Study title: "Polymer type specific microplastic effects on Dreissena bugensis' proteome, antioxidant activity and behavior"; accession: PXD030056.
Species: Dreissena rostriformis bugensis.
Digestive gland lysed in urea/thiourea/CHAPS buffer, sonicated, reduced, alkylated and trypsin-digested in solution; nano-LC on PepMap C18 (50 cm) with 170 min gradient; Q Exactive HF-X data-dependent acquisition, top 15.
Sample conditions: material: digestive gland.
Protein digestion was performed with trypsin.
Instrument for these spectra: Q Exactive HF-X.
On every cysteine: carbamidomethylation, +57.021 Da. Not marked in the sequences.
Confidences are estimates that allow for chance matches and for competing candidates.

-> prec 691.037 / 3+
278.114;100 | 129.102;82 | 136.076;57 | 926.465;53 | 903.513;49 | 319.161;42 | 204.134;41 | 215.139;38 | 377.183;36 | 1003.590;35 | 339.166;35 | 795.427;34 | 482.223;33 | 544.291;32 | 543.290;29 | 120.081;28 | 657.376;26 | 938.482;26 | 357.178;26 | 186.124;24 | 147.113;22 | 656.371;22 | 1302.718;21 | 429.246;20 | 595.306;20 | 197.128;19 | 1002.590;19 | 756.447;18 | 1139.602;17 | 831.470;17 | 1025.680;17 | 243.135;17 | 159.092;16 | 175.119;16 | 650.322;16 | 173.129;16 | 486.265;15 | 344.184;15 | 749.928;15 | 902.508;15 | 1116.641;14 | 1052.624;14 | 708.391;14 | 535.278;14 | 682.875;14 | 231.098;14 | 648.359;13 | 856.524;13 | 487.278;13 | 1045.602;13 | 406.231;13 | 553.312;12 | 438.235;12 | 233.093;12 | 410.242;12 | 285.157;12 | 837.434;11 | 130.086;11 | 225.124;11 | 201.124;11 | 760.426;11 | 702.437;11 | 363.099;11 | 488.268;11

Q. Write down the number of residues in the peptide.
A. The peptide is 18 residues long.

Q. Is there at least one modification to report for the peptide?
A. Yes. Present: deamidation on N16.

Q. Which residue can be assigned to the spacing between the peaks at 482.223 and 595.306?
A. The gap amounts to 113.083; the matching residue is leucine or isoleucine (L/I) at residue mass 113.084.

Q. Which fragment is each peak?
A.
| m/z | ion |
|---|---|
| 129.10 | y1-H2O |
| 136.08 | imm(Y) |
| 319.16 | y3 |
| 204.13 | y2 |
| 482.22 | y4 |
| 120.08 | imm(F) |
| 938.48 | y8 |
| 186.12 | y2-H2O |
| 147.11 | y1 |
| 595.31 | y5 |
| 344.18 | LTE internal |
| 708.39 | y6 |
| 837.43 | y7 |
| 130.09 | y1-NH3 |

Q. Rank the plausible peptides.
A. KSATFDKELLTEILYN[+0.9840]GK
Posterior probability: 0.99
Next best: none close

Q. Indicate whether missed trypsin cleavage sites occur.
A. missed=2; after K1 and K7.

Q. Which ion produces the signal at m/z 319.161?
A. m/z 319.161 is assigned as y3, that is, the last 3 residues (NGK), charge 1+.